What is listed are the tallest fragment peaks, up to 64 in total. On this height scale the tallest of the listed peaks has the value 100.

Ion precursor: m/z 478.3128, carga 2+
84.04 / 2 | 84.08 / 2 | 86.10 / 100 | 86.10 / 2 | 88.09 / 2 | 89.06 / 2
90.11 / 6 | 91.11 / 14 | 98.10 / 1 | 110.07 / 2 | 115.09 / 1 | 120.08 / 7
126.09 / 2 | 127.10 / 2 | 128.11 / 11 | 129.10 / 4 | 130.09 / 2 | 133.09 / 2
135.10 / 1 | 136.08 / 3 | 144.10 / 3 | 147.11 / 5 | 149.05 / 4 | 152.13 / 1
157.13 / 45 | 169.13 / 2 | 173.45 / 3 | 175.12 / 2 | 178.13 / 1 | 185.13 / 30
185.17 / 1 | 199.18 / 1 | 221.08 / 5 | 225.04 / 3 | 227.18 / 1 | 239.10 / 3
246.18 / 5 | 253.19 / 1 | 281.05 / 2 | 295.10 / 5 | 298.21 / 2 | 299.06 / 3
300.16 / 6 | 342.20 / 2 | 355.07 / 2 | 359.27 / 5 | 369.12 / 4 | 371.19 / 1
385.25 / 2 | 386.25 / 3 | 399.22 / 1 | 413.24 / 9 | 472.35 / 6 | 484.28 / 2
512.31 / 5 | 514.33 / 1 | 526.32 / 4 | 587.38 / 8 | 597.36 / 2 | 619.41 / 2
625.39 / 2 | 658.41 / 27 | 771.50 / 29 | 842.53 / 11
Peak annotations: {"147.11": "y1 +K", "246.18": "y2 +V", "359.27": "y3 +L", "472.35": "y4 +I", "587.38": "y5 +D", "658.41": "y6 +A", "771.50": "y7 +I", "386.25": "y7 2+", "842.53": "y8 +A", "185.13": "b2 +LA", "298.21": "b3 +I", "484.28": "b5 +AD", "597.36": "b6 +I", "129.10": "y1-H2O", "130.09": "y1-NH3", "157.13": "a2", "199.18": "internal IL-CO", "227.18": "internal IL", "300.16": "internal IAD", "342.20": "internal DIL", "371.19": "internal AIAD", "413.24": "internal IADI", "84.08": "imm. K-NH3", "86.10": "imm. L/I"}
Rank 1: LAIADILVK (99%)
Elemental formula: C45H82N10O12
Monoisotopic mass: 954.6114 Da
Cleavages seen: 8 of 8
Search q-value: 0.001

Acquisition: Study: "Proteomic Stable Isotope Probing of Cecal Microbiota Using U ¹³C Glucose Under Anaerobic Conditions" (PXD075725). Sample details: organism: mouse cecal microbiota; treatment: 100% U-13C glucose labelling; medium: deoxygenated M9 medium with 0.3 g/L sodium thioglycolate; setting: anaerobic incubation. The protease used was trypsin. Data were collected with HCD fragmentation on Orbitrap Fusion Lumos.